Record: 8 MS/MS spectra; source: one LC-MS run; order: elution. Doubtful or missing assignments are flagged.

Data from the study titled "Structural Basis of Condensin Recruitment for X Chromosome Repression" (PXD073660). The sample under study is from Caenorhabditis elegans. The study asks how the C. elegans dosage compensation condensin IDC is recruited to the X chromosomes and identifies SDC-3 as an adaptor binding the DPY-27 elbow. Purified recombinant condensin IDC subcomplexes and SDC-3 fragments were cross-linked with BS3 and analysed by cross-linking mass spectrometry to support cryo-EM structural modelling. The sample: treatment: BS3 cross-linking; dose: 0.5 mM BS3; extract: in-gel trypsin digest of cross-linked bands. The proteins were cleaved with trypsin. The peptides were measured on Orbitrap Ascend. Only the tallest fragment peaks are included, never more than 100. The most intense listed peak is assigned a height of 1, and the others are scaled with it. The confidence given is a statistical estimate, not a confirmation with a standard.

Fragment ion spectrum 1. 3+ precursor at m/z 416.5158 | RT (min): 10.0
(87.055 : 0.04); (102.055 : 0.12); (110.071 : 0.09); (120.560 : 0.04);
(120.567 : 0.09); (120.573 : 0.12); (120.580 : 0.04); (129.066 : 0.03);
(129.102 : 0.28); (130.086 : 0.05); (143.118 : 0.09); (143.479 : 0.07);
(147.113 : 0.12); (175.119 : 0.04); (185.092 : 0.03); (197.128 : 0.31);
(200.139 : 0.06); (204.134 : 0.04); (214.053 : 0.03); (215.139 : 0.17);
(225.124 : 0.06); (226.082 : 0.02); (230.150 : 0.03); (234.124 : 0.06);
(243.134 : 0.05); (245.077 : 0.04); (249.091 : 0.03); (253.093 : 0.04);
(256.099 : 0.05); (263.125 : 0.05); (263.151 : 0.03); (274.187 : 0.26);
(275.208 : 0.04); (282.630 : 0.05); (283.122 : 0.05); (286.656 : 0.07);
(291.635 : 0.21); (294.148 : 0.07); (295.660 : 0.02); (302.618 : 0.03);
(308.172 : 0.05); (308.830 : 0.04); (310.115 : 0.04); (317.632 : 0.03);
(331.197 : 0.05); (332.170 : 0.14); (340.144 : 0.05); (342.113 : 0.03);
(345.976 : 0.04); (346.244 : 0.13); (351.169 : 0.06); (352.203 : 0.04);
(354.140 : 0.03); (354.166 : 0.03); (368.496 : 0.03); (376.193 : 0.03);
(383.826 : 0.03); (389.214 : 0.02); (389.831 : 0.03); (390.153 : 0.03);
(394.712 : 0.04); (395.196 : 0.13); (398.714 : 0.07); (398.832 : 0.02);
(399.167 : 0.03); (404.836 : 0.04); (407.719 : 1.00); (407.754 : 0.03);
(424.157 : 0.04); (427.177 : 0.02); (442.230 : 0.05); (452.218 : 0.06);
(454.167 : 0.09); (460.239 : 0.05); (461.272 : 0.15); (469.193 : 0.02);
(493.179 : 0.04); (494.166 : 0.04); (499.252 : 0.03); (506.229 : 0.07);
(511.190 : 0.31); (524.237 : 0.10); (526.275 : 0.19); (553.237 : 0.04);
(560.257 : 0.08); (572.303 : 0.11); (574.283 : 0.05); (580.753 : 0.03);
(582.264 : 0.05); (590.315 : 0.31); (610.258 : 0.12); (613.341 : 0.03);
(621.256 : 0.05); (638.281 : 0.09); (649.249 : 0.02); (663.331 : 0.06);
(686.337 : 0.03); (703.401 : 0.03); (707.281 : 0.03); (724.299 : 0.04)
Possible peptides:
#1 SNH(+57.02)DVNETM(+15.99)K (30%)
#2 (+57.02)-SNHDVNETM(+15.99)K (30%)
#3 SNHD(+57.02)VNETM(+15.99)K (10%)
#4 none of these (30%)
The site of the modification is ambiguous.
Peak assignments, assuming the first: 511.190: b4, 129.102: y1-H2O, 395.196: y3, 610.258: b5, 102.055: imm E, 147.113: y1, 524.237: y4, 638.281: y5, 110.071: imm H, 294.148: y2, 506.229: y4-H2O, 331.197: y3-CH4SO, 621.256: y5-NH3, 130.086: y1-NH3, 574.283: y5-CH4SO, 460.239: y4-CH4SO, 582.264: a5, 256.099: b4++, 493.179: b4-H2O, 87.055: imm N, 724.299: b6, 494.166: b4-NH3, 707.281: b6-NH3, 580.753: y9++, 230.150: y2-CH4SO, 354.140: b6-NH3++, 427.177: b7++

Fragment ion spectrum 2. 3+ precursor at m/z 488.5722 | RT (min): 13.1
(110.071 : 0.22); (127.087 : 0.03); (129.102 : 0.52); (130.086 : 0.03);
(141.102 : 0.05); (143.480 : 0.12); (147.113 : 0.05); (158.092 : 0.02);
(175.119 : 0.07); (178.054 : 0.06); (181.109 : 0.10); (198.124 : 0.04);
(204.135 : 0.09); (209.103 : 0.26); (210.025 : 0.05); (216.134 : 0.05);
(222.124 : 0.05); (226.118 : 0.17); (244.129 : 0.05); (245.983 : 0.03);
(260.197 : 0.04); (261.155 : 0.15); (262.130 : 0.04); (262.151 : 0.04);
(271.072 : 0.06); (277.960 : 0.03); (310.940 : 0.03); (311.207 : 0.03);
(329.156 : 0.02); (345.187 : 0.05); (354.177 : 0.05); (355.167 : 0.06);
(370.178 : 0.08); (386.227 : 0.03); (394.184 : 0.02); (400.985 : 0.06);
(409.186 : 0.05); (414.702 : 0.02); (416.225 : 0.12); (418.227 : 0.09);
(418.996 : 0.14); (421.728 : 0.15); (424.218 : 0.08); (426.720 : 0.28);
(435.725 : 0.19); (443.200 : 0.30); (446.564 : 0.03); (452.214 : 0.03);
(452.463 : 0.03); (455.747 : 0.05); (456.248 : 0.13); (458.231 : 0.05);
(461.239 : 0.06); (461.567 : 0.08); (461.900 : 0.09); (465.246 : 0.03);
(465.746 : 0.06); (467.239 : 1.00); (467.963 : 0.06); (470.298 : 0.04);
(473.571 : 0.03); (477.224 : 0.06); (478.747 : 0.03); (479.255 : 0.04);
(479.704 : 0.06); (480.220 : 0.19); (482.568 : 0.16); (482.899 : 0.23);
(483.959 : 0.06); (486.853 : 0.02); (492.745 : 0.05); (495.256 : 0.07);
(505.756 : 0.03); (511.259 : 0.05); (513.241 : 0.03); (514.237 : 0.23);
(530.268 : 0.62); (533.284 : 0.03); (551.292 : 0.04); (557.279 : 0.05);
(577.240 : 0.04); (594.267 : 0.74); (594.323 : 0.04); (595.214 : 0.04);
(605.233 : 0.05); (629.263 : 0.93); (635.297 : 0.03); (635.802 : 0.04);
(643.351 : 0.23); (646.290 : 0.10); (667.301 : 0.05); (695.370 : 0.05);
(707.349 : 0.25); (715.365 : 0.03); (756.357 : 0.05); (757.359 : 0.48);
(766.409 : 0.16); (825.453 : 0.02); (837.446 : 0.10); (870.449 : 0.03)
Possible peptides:
#1 (+57.02)-RNDADKINAM(+15.99)SR (50%)
#2 RND(+57.02)ADKINAM(+15.99)SR (20%)
#3 none of these (30%)
The site of the modification is ambiguous.
Peak assignments, assuming the first: 467.239: precursor-CH4SO+++, 629.263: b5, 594.267: y5, 530.268: y5-CH4SO, 757.359: b6, 443.200: b3, 426.720: b7-H2O++, 707.349: y6, 643.351: y6-CH4SO, 482.899: precursor-NH3+++, 514.237: b4, 435.725: b7++, 480.220: y4, 482.568: precursor-H2O+++, 416.225: y4-CH4SO, 418.227: y7++, 370.178: b6-H2O++, 175.119: y1, 492.745: b8++, 511.259: y9++, 409.186: y3, 345.187: y3-CH4SO, 354.177: y6++, 479.255: y9-CH4SO++, 577.240: y5-NH3, 262.151: y2, 386.227: y7-CH4SO++, 870.449: b7, 158.092: y1-NH3

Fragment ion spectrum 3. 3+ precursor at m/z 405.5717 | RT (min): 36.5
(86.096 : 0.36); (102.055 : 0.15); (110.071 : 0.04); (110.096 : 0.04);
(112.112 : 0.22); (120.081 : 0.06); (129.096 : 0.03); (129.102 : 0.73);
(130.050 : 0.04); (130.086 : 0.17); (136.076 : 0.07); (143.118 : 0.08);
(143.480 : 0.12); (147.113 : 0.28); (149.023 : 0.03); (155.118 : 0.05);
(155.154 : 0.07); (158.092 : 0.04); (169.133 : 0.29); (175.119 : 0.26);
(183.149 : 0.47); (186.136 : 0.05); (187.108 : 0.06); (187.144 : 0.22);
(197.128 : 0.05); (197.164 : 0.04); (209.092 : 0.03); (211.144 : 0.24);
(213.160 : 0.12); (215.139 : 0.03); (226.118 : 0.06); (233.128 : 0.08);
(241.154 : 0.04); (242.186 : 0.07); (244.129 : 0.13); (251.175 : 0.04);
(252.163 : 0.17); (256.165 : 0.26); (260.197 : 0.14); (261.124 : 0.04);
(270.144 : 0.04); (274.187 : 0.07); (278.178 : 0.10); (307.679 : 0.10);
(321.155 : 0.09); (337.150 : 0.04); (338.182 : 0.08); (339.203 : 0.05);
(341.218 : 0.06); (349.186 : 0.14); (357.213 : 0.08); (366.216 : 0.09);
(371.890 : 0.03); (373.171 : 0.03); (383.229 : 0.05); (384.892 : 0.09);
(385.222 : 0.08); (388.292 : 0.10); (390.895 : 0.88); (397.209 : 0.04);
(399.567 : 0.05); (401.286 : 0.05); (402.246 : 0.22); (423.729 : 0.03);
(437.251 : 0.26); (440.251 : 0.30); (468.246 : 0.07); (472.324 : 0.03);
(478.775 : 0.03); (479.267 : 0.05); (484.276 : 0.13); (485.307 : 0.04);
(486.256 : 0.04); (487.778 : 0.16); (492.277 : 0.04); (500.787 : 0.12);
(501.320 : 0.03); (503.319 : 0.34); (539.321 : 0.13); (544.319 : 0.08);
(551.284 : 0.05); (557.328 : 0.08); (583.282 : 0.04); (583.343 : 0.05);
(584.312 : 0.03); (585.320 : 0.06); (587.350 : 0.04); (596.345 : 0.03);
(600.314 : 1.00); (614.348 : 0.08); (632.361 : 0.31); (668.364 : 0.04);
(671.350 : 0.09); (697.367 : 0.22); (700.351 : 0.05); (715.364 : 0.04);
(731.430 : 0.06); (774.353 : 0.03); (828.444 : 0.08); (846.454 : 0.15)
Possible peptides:
#1 (+26.02)-TLKDVEDKIK (85%)
#2 none of these (15%)
Peak assignments: 129.102: y1-H2O, 86.096: imm L/I, 503.319: y4, 632.361: y5, 147.113: y1, 130.086: y1-NH3, 252.163: y4++, 487.778: y8++, 846.454: y7, 102.055: imm E, 260.197: y2, 484.276: b4, 213.160: a2, 388.292: y3, 307.679: y5-H2O++, 366.216: y6++, 544.319: y9++, 828.444: y7-H2O, 614.348: y5-H2O, 357.213: y6-H2O++, 242.186: y2-H2O, 731.430: y6, 186.136: y3-NH3++, 399.567: precursor-H2O+++, 583.343: b5, 479.267: y8-NH3++, 485.307: y4-H2O, 241.154: b2, 486.256: int EDKI, 478.775: y8-H2O++, 373.171: int EDK, 423.729: y7++

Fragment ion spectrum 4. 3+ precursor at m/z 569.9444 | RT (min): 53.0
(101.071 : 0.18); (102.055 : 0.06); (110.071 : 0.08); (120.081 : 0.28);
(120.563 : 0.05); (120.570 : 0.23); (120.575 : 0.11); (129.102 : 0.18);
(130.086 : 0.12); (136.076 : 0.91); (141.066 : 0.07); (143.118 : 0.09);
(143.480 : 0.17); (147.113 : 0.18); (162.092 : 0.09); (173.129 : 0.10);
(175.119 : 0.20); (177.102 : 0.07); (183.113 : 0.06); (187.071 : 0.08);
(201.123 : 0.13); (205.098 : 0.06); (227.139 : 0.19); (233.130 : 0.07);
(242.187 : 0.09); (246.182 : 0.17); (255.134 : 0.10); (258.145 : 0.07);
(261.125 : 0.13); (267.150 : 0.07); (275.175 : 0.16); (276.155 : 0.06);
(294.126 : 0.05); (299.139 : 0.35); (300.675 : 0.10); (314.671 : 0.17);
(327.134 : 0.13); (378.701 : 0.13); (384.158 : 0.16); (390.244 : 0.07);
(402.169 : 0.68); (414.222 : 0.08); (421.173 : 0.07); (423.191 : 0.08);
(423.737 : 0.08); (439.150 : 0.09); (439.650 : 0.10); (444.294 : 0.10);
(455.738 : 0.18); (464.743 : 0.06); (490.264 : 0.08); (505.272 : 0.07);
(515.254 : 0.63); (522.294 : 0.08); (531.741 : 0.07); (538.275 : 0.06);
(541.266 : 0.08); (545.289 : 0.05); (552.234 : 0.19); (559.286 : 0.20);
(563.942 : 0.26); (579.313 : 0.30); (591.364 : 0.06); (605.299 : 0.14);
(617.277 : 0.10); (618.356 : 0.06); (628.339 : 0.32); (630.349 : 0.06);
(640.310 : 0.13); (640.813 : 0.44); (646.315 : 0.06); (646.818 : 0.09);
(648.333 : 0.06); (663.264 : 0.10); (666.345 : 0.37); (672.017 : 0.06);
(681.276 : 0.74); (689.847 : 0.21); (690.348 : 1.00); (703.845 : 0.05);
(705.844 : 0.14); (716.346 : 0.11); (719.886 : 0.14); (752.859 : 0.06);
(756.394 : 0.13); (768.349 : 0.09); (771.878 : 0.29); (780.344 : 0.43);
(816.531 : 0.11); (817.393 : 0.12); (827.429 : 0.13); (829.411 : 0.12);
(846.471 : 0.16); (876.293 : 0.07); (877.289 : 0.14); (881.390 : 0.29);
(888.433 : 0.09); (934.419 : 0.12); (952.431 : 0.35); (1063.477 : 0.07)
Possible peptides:
#1 (+42.01)-EVMLLQATVEEM(+15.99)EK (85%)
#2 none of these (15%)
Peak assignments: 681.276: y5, 402.169: b3, 515.254: b4, 780.344: y6, 952.431: y8, 628.339: b5, 881.390: y7, 563.942: precursor-H2O+++, 552.234: y4, 101.071: imm Q, 129.102: y1-H2O, 147.113: y1, 384.158: b3-H2O, 827.429: b7, 756.394: b6, 817.393: y7-CH4SO, 934.419: y8-H2O, 130.086: y1-NH3, 716.346: y6-CH4SO, 617.277: y5-CH4SO, 663.264: y5-H2O, 888.433: y8-CH4SO, 423.191: y3, 531.741: y9-H2O++, 258.145: y2-H2O, 102.055: imm E, 276.155: y2

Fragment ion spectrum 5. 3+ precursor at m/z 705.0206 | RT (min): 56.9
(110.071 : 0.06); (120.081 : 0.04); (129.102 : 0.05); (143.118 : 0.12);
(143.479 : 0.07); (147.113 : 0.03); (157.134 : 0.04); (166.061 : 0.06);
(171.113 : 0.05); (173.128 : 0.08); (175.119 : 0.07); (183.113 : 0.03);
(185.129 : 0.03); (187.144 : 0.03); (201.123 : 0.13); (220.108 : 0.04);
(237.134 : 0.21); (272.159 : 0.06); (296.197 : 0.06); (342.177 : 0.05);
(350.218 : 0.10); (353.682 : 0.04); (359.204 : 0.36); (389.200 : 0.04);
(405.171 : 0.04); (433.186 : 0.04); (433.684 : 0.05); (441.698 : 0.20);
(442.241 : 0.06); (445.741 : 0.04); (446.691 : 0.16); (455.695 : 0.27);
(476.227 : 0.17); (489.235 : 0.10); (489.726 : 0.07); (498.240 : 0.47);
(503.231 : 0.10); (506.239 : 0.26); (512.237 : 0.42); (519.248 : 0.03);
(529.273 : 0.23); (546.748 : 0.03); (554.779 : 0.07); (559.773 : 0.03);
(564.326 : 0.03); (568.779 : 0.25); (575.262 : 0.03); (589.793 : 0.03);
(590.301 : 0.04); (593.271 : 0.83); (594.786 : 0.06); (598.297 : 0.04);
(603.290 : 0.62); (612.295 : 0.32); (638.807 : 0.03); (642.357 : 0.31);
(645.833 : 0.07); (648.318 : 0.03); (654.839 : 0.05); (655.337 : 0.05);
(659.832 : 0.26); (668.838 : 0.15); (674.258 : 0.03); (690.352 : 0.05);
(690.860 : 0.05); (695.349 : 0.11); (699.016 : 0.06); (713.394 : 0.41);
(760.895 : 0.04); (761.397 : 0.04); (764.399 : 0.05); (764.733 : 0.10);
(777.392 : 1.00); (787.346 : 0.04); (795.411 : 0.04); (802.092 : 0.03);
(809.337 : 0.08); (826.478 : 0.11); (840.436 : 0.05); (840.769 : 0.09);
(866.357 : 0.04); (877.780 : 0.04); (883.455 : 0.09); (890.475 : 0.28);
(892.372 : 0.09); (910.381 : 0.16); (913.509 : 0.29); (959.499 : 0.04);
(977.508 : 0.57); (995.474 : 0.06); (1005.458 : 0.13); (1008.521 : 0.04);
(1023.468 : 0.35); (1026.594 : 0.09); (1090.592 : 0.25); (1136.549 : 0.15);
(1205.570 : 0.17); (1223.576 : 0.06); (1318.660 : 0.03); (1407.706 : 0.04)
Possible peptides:
#1 VHINGC(+47.98)HTLLSLALSM(+15.99)PSR (85%)
#2 none of these (15%)
Peak assignments: 777.392: y7, 593.271: y5, 603.290: b11-H2O++, 977.508: y9, 512.237: b9++, 713.394: y7-CH4SO, 359.204: y3, 1023.468: b9, 612.295: b11++, 642.357: y6-CH4SO, 913.509: y9-CH4SO, 890.475: y8, 455.695: b8++, 506.239: y4, 659.832: b12-H2O++, 1090.592: y10, 568.779: b10++, 529.273: y5-CH4SO, 237.134: b2, 1205.570: b11-H2O, 446.691: b8-H2O++, 910.381: b8, 1136.549: b10, 668.838: b12++, 1005.458: b9-H2O, 201.123: int LS, 826.478: y8-CH4SO, 695.349: b13-H2O++, 503.231: b9-H2O++, 350.218: b3, 892.372: b8-H2O, 1026.594: y10-CH4SO, 173.128: int LS-CO, 809.337: b7, 175.119: y1, 272.159: int SLA, 995.474: a9, 1223.576: b11, 442.241: y4-CH4SO, 110.071: imm H, 699.016: precursor-H2O+++, 342.177: y3-NH3, 1407.706: b13, 405.171: b7++, 445.741: y8++, 795.411: b15-H2O++, 761.397: b14++ isotope, 353.682: y6++, 760.895: b14++, 157.134: int LA-CO, 959.499: y9-H2O, 389.200: y7++, 185.129: int LA, 1318.660: b12-H2O, 183.113: int LS-H2O, 575.262: y5-H2O, 559.773: b10-H2O++

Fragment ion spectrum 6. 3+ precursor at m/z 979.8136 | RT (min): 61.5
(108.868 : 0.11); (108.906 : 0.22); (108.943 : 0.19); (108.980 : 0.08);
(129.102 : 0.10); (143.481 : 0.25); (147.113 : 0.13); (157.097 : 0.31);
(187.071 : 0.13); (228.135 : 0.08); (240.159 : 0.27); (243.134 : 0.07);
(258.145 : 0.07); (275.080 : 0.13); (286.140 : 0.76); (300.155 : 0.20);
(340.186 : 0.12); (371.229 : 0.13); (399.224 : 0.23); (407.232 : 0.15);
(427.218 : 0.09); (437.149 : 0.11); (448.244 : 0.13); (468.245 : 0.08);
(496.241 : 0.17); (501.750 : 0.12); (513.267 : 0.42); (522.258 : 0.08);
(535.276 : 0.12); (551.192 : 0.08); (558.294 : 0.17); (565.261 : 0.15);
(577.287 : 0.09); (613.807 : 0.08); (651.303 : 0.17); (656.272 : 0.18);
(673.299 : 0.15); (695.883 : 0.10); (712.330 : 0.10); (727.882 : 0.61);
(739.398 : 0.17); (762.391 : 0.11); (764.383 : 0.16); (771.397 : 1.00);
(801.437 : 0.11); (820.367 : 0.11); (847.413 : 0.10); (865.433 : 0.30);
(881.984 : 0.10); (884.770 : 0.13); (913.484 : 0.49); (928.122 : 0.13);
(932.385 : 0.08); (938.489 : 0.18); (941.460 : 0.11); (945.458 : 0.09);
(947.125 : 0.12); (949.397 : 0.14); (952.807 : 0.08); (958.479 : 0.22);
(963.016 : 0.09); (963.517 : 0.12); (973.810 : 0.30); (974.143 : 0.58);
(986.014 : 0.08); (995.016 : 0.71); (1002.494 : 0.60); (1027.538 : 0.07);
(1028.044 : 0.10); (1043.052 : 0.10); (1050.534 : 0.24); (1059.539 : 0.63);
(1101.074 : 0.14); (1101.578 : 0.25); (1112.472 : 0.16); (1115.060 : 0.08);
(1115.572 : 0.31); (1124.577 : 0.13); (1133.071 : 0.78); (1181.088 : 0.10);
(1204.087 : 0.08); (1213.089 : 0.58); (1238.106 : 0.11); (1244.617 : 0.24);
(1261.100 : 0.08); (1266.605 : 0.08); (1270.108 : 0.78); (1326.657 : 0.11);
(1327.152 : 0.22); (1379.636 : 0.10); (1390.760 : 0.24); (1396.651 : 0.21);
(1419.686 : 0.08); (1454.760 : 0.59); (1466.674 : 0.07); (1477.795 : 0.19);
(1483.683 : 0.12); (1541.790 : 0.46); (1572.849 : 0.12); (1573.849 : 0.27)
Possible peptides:
#1 KVGELNC(+57.02)FEYK(+27.99)SPLEIHTIEDM(+15.99)IK (70%)
#2 (+27.99)-KVGELNC(+57.02)FEYKSPLEIHTIEDM(+15.99)IK (10%)
#3 K(+27.99)VGELNC(+57.02)FEYKSPLEIHTIEDM(+15.99)IK (5%)
The site of the modification is ambiguous.
Peak assignments, assuming the first: 771.397: y13++, 286.140: int VGE, 727.882: y12++, 1002.494: y8, 1454.760: y12, 974.143: precursor-NH3+++, 1541.790: y13, 1115.572: y9, 865.433: y7, 973.810: precursor-H2O+++, 1390.760: y12-CH4SO, 1244.617: y10, 399.224: int VGEL, 958.479: precursor-CH4SO+++, 1396.651: b11, 300.155: int GEL, 1477.795: y13-CH4SO, 938.489: y8-CH4SO, 651.303: y5, 739.398: y13-CH4SO++, 558.294: y9++, 764.383: y6, 407.232: y3, 147.113: y1, 501.750: y8++, 1483.683: b12, 340.186: int PLE, 437.149: int C(+57.02)FE, 762.391: y13-H2O++, 801.437: y7-CH4SO, 847.413: b14++, 695.883: y12-CH4SO++, 129.102: y1-H2O, 1379.636: b11-NH3, 427.218: int SPLE, 551.192: int NC(+57.02)FE, 613.807: y10-H2O++, 522.258: y4, 1466.674: b12-NH3

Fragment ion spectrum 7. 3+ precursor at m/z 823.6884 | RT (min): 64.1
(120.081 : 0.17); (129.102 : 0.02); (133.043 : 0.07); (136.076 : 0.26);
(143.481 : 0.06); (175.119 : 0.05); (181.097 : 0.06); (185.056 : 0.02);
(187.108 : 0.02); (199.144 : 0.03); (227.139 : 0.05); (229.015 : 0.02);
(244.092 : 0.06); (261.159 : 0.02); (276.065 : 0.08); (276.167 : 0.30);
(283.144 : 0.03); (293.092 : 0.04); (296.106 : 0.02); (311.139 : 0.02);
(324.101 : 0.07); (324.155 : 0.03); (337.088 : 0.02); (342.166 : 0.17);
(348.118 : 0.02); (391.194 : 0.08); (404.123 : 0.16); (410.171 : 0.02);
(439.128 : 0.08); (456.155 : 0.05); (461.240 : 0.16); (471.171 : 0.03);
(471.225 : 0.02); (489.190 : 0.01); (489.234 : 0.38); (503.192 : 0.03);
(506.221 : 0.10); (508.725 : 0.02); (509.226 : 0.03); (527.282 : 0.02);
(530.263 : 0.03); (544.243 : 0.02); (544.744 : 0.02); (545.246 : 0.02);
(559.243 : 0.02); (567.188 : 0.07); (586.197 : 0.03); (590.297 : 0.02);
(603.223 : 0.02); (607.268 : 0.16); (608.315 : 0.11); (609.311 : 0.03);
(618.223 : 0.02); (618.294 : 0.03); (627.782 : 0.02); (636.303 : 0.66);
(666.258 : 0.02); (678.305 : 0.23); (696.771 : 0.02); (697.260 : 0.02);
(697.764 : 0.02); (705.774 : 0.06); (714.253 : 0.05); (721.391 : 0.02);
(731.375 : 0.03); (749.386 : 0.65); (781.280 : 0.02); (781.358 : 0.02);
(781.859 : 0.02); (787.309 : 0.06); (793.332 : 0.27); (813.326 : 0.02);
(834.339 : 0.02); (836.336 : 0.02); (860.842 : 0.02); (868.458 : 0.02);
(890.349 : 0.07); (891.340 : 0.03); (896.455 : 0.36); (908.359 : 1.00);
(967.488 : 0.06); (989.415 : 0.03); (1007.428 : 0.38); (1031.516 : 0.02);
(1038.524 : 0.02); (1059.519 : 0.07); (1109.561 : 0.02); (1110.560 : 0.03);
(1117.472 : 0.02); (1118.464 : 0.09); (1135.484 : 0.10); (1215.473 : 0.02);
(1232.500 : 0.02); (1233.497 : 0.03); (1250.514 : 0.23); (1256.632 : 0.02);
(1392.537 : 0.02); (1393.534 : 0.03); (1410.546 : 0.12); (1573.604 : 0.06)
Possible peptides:
#1 (+26.02)-ISDFFLFYC(+57.02)DQVDDATDDTR (90%)
Peak assignments: 908.359: y8, 636.303: b5, 749.386: b6, 489.234: b4, 1007.428: y9, 896.455: b7, 276.167: y2, 793.332: y7, 136.076: imm Y, 678.305: y6, 1250.514: y11, 342.166: b3, 120.081: imm F, 607.268: y5, 461.240: a4, 404.123: int C(+57.02)DQ, 1410.546: y12, 1135.484: y10, 506.221: y4, 1118.464: y10-NH3, 391.194: y3, 276.065: int C(+57.02)D, 439.128: int YC(+57.02)D, 133.043: imm C(cam), 890.349: y8-H2O, 324.101: int YC(+57.02), 567.188: int YC(+57.02)DQ, 1059.519: b8, 1573.604: y13, 705.774: y12++, 244.092: int DQ, 787.309: y13++, 175.119: y1, 227.139: b2, 891.340: y8-NH3, 199.144: a2, 324.155: b3-H2O, 1233.497: y11-NH3, 586.197: int FYC(+57.02)D, 618.294: b5-H2O, 503.192: int C(+57.02)DQV, 731.375: b6-H2O, 471.171: int FYC(+57.02), 989.415: y9-H2O, 283.144: int FY-CO, 868.458: a7, 559.243: y10-H2O++, 860.842: y14++, 311.139: int FY, 721.391: a6, 296.106: int YC(+57.02)-CO, 471.225: b4-H2O, 410.171: int DFF, 697.764: y12-NH3++ isotope, 697.260: y12-NH3++, 1392.537: y12-H2O, 696.771: y12-H2O++, 1232.500: y11-H2O, 1117.472: y10-H2O, 261.159: int FL, 489.190: y4-NH3

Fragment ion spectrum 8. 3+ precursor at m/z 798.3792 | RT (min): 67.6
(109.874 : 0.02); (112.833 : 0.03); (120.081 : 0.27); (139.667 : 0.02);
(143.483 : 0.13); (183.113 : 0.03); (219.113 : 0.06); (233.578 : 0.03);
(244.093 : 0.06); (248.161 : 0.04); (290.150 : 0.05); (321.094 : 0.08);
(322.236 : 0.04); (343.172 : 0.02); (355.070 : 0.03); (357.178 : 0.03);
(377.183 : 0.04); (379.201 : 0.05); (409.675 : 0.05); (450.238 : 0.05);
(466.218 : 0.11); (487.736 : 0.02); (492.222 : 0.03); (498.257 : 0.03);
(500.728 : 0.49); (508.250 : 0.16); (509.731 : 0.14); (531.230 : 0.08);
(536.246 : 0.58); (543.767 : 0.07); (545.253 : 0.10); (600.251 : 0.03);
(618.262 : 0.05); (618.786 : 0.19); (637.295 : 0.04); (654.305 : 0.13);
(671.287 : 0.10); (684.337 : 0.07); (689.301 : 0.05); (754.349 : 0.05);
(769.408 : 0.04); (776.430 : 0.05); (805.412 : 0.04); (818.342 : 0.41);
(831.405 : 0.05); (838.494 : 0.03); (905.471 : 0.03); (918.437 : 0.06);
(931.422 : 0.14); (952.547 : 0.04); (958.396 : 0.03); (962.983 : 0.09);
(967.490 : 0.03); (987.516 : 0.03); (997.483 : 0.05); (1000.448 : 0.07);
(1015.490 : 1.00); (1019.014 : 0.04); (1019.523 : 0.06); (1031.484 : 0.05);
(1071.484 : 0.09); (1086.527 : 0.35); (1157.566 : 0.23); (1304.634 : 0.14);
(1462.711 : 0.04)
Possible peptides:
#1 (+42.01)-M(+15.99)MPLSAEISAFAAPSFFSAMTK (45%)
#2 (+42.01)-MM(+15.99)PLSAEISAFAAPSFFSAMTK (30%)
#3 none of these (25%)
The site of the modification is ambiguous.
Peak assignments, assuming the first: 1015.490: y9, 818.342: b7, 1086.527: y10, 120.081: imm F, 1157.566: y11, 508.250: y9++, 931.422: b8, 1304.634: y12, 671.287: b6-H2O, 1071.484: b10-H2O, 321.094: b2, 531.230: b4, 543.767: y10++, 1000.448: b9-H2O, 684.337: y6, 219.113: int AF, 918.437: y8, 831.405: y7, 689.301: b6, 754.349: b7-CH4SO, 618.262: b5, 450.238: y4, 290.150: int AFA, 997.483: y9-H2O, 379.201: y3, 637.295: int PSFFSA, 377.183: int SAFA, 248.161: y2, 1462.711: y14, 600.251: b5-H2O, 498.257: int PLSAE